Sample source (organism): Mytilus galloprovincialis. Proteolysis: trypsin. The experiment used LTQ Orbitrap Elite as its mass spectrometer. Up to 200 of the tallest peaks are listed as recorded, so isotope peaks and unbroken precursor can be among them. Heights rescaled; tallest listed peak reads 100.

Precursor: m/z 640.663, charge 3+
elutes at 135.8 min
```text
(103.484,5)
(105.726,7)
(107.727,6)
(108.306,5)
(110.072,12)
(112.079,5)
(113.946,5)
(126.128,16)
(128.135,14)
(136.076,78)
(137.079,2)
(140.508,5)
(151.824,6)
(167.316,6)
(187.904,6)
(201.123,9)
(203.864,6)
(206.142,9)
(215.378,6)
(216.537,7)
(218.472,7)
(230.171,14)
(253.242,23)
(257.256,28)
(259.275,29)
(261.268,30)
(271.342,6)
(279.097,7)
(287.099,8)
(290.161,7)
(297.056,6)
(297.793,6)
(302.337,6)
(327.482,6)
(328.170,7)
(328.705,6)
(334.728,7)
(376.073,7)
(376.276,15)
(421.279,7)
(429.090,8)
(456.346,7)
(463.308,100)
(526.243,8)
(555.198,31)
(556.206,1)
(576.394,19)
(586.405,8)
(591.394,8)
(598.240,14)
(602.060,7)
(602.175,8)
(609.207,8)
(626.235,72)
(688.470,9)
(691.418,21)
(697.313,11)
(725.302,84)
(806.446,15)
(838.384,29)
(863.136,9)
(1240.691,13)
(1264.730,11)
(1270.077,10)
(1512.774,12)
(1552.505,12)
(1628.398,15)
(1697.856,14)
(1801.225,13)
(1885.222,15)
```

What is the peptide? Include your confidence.
1) DNGMHAVIIYDDLSK(tmt) | 0.99

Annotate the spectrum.
ion	m/z
imm. H	110.072
tag reporter	126.128
tag reporter	128.135
imm. Y	136.076
imm. Y 13C	137.079
internal LS	201.123
whole tag	230.171
internal YD	279.097
b3	287.099
y1	376.276
y2	463.308
b5	555.198
b5 13C	556.206
y3	576.394
a6	598.240
b6-NH3	609.207
b6	626.235
y4	691.418
a7	697.313
b7	725.302
y5	806.446
b8	838.384

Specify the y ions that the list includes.
y1, y2, y3, y4 and y5.